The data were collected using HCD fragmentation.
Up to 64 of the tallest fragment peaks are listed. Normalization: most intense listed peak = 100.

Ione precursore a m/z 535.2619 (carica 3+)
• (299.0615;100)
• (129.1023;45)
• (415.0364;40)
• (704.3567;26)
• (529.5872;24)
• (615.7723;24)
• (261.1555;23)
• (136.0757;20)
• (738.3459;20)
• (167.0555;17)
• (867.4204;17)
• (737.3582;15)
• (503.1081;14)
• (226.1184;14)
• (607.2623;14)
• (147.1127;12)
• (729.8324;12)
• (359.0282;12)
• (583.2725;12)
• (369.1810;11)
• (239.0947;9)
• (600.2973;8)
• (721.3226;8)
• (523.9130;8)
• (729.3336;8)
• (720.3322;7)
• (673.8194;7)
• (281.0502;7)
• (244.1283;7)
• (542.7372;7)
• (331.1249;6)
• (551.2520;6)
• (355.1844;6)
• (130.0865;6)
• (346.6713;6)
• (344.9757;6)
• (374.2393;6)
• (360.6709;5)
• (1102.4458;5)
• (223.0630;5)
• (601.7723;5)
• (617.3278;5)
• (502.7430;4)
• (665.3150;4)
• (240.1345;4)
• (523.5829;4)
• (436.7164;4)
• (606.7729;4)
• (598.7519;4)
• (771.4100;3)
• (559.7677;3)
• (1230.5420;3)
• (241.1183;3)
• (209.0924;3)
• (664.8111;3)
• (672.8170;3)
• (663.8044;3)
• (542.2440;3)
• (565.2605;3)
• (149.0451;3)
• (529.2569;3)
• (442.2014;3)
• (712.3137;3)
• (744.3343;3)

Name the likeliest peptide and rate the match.
  KEEVNHYSNEINK (0.99)

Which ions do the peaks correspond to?
129.10 y1-H2O, 130.09 y1-NH3, 136.08 imm(Y), 147.11 y1, 240.13 b2-H2O, 241.12 b2-NH3, 244.13 y2-NH3, 261.16 y2, 331.12 SNE internal, 360.67 b6-NH3++, 369.18 b6++, 374.24 y3, 442.20 b7-NH3++, 502.74 y8++, 529.26 prec-H2O+++, 529.59 prec-NH3+++, 542.24 b9-H2O++, 542.74 b9-NH3++, 551.25 b9++, 559.77 y9++, 583.27 b5-NH3, 600.30 b5, 606.77 b10-H2O++, 607.26 b10-NH3++, 615.77 b10++, 617.33 y5, 663.80 b11-NH3++, 664.81 y11-H2O++, 665.32 y11-H2O++ 13C, 673.82 y11++, 704.36 y6, 720.33 b6-NH3, 729.33 b12++, 729.83 y12-NH3++, 737.36 b6, 738.35 y12++, 867.42 y7, 1230.54 b10

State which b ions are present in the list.
b5, b6, b9, b10 and b12.

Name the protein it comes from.
DNA-directed RNA polymerase I subunit RPA1 (POLR1A, O95602), residues 866 to 878.